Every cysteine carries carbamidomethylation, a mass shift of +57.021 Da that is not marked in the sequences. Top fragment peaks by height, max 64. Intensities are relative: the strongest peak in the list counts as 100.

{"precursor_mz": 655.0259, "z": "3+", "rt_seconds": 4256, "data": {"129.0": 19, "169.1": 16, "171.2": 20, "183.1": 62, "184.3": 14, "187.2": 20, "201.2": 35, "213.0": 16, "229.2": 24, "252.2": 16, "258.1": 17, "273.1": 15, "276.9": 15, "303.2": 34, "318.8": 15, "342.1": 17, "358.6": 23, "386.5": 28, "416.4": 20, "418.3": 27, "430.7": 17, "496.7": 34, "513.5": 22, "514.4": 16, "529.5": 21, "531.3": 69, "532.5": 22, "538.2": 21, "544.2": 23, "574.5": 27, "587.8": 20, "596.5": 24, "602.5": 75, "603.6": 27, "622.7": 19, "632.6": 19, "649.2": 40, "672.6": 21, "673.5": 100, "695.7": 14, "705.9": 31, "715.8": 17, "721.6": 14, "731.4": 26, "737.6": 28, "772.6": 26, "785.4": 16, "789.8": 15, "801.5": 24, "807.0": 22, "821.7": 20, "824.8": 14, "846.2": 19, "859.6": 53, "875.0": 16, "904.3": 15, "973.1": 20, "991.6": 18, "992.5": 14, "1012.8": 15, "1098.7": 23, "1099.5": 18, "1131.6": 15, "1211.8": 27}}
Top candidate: LNHPETVSLISVAALDGAR
How sure: near certain
Formula: C85H143N25O28 | Theoretical neutral mass: 1962.0534 Da | Matched intensity: 41% | Bonds covered: 8 of 18 | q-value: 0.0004 | Source protein: Urease subunit gamma (KEC54_07345, A0AAX3WIN9) | Position in protein: 30-48 | Taxon: Methylorubrum extorquens | Precursor neutral mass: 1962.056 Da
Peak labels:
ion	m/z
y(3)	303.2
y(4)	418.3
y(5)	531.3
y(6)	602.5
y(7)	673.5
y(8)	772.6
b(3)(2+)	183.1
b(9)	991.6
b(9)(2+)	496.7
b(11)(2+)	596.5
y(2)-17	229.2
y(5)-18	513.5
b(13)-18(2+)	672.6
y(9) or b(17)(2+)	859.6
precursor-18(3+)	649.2
y(6)+i	603.6

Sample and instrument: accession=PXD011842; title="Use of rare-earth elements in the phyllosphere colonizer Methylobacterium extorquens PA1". The sample was sourced from Methylorubrum extorquens PA1. Sample details: strain: PA1; material: bacterial cells. The proteins were cleaved with trypsin. Tandem mass spectra were obtained on Orbitrap Fusion by means of HCD fragmentation. MS2 resolution: low (0.5 m/z tolerance).